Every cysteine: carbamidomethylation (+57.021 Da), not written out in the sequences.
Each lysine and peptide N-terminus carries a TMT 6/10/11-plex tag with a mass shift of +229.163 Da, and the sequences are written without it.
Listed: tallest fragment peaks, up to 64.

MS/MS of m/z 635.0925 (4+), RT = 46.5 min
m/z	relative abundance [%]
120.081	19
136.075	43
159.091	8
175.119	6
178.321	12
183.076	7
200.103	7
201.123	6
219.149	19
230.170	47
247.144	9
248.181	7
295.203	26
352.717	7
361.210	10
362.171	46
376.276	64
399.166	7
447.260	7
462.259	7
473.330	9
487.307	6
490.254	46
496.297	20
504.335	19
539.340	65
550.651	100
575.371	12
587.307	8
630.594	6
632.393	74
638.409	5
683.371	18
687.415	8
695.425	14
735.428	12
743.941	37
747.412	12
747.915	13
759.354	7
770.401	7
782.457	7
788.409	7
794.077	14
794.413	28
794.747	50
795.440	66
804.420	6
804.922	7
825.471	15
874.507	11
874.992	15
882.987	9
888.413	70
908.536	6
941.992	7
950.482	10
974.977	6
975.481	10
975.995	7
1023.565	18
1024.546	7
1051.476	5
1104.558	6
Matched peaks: y10 3+ (550.651); b5 (888.413); intact tag (230.170); b2 (490.254); immonium Y (136.075); y9 2+ (743.941); y3 2+ (295.203); y9 3+ (496.297); y13 3+ (683.371); y10 2+ (825.471); y9-NH3 2+ (735.428); b12 2+ M+1 (975.481); b1 (361.210); y11 2+ (882.987); b3 (587.307); immonium W (159.091); y13 2+ (1024.546); PWD internal (399.166); y4 2+ (352.717); a2 (462.259); b14 3+ (788.409); p-H2O 4+ (630.594); y1 (175.119); b12 2+ (974.977); b6 (1051.476)
ID: MEPWDYPAKQEDKGR - 99%
Calculated mass: 2536.3353 Da; From protein: Small ribosomal subunit protein mS34 (MRPS34, P82930); Protein's organism: Homo sapiens; Measured neutral mass: 2536.341 Da; Order not fixed by the main ion series: P7-E11, K13-G14

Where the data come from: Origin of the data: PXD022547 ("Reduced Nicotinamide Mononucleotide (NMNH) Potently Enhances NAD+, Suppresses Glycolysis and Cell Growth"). Organism(s): Homo sapiens. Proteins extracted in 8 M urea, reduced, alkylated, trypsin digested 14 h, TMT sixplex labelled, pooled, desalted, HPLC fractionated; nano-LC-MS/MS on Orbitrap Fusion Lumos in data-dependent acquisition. Conditions of this sample: material: cultured cells. Digestion was done with trypsin. Peptides were fragmented with HCD and the spectra were recorded on Orbitrap Fusion Lumos.